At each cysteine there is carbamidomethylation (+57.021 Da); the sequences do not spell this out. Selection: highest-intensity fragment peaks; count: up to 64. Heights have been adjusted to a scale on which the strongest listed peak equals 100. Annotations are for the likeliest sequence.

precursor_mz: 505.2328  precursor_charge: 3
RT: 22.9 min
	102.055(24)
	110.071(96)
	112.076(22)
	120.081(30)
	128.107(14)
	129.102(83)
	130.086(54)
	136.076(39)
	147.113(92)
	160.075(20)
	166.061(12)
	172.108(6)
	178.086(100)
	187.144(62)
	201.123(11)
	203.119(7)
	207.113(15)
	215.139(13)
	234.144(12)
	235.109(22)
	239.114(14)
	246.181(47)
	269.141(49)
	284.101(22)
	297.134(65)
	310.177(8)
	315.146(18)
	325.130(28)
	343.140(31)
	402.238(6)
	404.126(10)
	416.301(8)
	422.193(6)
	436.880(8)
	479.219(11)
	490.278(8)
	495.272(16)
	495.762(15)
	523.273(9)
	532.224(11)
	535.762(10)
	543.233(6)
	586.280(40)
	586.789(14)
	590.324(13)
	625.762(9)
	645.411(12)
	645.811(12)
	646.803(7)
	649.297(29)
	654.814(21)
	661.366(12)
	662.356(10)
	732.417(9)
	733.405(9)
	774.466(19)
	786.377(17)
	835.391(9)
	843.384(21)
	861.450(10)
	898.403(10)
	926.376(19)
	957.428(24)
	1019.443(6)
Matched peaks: {"immonium E": 102.055, "immonium H": 110.071, "y1-H2O": 129.102, "y1-NH3": 130.086, "immonium Y": 136.076, "y1": 147.113, "a1": 178.086, "TI-CO internal": 187.144, "TI internal": 215.139, "HT internal": 239.114, "y2": 246.181, "a2": 315.146, "b2-H2O": 325.130, "b2": 343.140, "NCE internal": 404.126, "y7++": 422.193, "y10++": 586.280, "y5": 649.297, "y11++": 654.814, "y7": 843.384, "y8": 957.428}
Top candidate: [Acetyl]-YHTINGHNCEVK, 0.99
Modifications: acetylation on the N-terminus
Error: -0.9 ppm
Explained intensity: 58%
Backbone bonds with an ion: 7 of 11
From protein: Heterogeneous nuclear ribonucleoprotein A3 (HNRNPA3, P51991)
Species: Homo sapiens

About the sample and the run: Origin (species): Homo sapiens. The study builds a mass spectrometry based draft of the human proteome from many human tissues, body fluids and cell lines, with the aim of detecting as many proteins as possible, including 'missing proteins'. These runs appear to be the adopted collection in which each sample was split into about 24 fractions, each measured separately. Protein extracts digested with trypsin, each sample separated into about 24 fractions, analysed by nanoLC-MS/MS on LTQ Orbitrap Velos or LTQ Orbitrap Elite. Digestion was done with trypsin. Peptides were fragmented with HCD.